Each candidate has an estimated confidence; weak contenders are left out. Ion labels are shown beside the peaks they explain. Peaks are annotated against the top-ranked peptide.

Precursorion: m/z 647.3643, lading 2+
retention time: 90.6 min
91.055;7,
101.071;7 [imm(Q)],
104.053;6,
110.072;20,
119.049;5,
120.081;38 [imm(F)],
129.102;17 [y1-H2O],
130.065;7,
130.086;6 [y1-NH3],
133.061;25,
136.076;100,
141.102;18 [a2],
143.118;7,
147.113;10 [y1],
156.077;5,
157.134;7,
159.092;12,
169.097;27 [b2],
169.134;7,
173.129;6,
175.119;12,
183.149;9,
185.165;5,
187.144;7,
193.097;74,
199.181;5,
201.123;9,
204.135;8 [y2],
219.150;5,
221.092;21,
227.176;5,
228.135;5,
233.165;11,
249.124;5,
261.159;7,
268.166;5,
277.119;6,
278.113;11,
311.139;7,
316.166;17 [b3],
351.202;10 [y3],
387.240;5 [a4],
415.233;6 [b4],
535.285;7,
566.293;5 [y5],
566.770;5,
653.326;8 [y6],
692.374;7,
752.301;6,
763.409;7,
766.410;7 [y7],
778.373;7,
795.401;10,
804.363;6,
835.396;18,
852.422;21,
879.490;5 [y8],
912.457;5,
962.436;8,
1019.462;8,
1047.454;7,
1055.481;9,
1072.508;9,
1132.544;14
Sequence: PAFVILSSQFGK
Reliability: 99%
Modified residues: none | Calculated monoisotopic mass: 1292.7129 Da | Share of listed intensity explained: 25% | Bonds covered: 9 of 11

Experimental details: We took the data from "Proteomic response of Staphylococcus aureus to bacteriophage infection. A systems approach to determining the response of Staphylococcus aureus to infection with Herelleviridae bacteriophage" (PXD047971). Origin (species): Staphylococcus aureus. Proteolysis: trypsin. Instrument of acquisition: Q Exactive HF.